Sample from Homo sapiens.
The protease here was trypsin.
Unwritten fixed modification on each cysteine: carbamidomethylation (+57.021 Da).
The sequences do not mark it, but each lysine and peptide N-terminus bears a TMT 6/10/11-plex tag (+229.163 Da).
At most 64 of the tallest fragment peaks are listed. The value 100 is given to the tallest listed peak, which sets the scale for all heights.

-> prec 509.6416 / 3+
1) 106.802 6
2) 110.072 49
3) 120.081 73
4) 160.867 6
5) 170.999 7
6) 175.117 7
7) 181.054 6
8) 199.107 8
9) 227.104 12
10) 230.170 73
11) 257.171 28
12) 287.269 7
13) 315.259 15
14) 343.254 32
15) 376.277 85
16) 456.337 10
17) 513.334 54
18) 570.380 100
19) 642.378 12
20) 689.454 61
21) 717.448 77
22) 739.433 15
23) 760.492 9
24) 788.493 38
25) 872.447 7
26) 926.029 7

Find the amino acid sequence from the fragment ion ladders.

The uncharged mass of the precursor at m/z 509.6416 (3+) is 1525.903 Da.

Beginning at water plus a proton (19.018), read the y ions from the C-terminus:
y1 376.277: +357.259 = K(+229.16)
y2 513.334: +137.057 = H
y3 642.378: +129.044 = E
y4 739.433: +97.055 = P
From the final y ion to the whole peptide (MH+): 787.48 = a gap that this step does not resolve

Stepping through the b ions from the N-terminus, beginning from a proton (1.007):
b1 343.254: +342.247 = L/I with the terminal +229.16
b2 456.337: +113.083 = L/I
b? 570.380: +114.043 = possibly N, or G + G
b? 717.448: +147.068 = F
b? 788.493: +71.045 = A

Reading, N- to C-terminus: LL[gap 114.043]FAPEHK (unresolved stretches are given as masses). Mass does not tell L from I, so L stands for either.

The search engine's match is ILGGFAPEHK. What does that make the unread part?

114.043 = GG (calculated 114.043)
The whole peptide comes to 1525.902 Da, against 1525.903 measured.

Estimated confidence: secure, 99%
Peak assignments: 376.277 [y1] | 513.334 [y2] | 257.171 [y2^2+] | 642.378 [y3] | 739.433 [y4] | 343.254 [b1] | 456.337 [b2] | 570.380 [b4] | 717.448 [b5] | 788.493 [b6] | 315.259 [a1] | 689.454 [a5] | 760.492 [a6] | 199.107 [int(PE-CO)] | 227.104 [int(PE)] | 110.072 [imm(H)] | 120.081 [imm(F)] | 230.170 [tag ion]